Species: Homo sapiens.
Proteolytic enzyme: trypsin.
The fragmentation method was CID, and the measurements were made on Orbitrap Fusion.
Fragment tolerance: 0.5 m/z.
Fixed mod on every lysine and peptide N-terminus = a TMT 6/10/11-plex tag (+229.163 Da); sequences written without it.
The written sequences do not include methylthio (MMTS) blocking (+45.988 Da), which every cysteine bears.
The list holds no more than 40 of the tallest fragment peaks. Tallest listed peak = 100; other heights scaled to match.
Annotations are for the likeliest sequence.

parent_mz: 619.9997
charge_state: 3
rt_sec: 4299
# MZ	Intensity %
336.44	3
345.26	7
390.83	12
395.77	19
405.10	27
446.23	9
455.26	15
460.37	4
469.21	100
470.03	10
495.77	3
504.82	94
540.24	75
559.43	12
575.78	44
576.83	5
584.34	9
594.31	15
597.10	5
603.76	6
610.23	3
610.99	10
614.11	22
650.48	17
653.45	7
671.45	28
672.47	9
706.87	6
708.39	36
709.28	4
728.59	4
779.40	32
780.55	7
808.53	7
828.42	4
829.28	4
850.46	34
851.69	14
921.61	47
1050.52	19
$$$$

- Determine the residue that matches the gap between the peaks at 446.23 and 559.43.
  The match is leucine or isoleucine (L/I): gap 113.20, residue mass 113.08.

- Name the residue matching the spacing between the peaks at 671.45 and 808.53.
  Observed 137.08, residue mass 137.06, matched to histidine (H).

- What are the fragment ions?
  345.26: y3 | 405.10: b5^2 | 446.23: y4 | 469.21: b6^2 | 495.77: b7-H2O^2 | 504.82: b7^2 | 540.24: b8^2 | 559.43: y5 | 575.78: b9^2 | 584.34: b3 | 594.31: y11^2 | 614.11: prec-H2O^3 | 650.48: b10^2 | 653.45: b4-H2O | 671.45: b4 | 672.47: b4+i | 706.87: b11^2 | 708.39: y6 | 709.28: y6+i | 779.40: y7 | 808.53: b5 | 850.46: y8 | 921.61: y9 | 1050.52: y10

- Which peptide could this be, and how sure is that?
  LQISHEAAACITGLR (0.99)